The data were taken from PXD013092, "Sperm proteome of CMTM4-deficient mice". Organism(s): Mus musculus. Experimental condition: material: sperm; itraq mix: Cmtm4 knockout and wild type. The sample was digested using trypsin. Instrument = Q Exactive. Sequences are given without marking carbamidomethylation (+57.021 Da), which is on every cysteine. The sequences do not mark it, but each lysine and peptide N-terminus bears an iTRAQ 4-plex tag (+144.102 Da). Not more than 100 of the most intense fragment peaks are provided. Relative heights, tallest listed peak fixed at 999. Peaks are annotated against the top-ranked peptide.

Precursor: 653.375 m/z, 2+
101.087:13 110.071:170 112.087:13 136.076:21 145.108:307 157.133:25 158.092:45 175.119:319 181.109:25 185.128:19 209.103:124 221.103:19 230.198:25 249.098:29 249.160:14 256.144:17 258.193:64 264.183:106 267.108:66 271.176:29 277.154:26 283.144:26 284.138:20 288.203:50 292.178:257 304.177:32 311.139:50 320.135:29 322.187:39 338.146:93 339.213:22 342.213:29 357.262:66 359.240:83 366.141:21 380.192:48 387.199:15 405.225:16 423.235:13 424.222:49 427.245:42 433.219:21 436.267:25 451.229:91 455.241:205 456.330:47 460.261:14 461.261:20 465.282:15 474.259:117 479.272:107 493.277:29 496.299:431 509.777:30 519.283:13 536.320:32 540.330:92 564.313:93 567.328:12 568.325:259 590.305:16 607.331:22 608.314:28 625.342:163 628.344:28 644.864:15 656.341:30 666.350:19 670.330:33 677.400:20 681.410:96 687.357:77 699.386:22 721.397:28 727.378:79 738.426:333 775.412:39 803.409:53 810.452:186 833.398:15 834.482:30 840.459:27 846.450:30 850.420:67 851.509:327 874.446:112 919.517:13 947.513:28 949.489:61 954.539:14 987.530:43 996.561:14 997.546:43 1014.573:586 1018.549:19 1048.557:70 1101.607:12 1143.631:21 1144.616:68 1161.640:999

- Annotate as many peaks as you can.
  110.071: imm. H
112.087: imm. R-17
136.076: imm. Y
145.108: whole tag
157.133: internal AI-28
158.092: y1-17
175.119: y1
181.109: internal HA-28
185.128: internal AI
209.103: internal HA
249.098: internal EH-18
249.160: internal YL-28
264.183: a1
267.108: internal EH
271.176: y2-17
277.154: internal YL
288.203: y2
292.178: b1
320.135: internal EHA-18
322.187: internal HAI
338.146: internal EHA
342.213: y3-17
359.240: y3
380.192: internal LEH
427.245: a2
451.229: internal LEHA
455.241: b2
474.259: b6^2
479.272: y4-17
493.277: internal LLEH
496.299: y4
509.777: b7^2
519.283: internal YLLE
540.330: a3
568.325: b3
607.331: y5-18
608.314: y5-17
625.342: y5
644.864: parent-17^2
681.410: b4
721.397: y6-17
738.426: y6
810.452: b5
834.482: y7-17
851.509: y7
919.517: a6
947.513: b6
996.561: y8-18
997.546: y8-17
1014.573: y8
1018.549: b7

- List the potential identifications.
  #1 FYLLEHAIR (confidence 0.99)

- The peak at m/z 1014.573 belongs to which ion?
  The m/z 1014.573 peak is y8, meaning the last 8 residues (YLLEHAIR), charge 1+.

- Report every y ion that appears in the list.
  y1, y2, y3, y4, y5, y6, y7 and y8.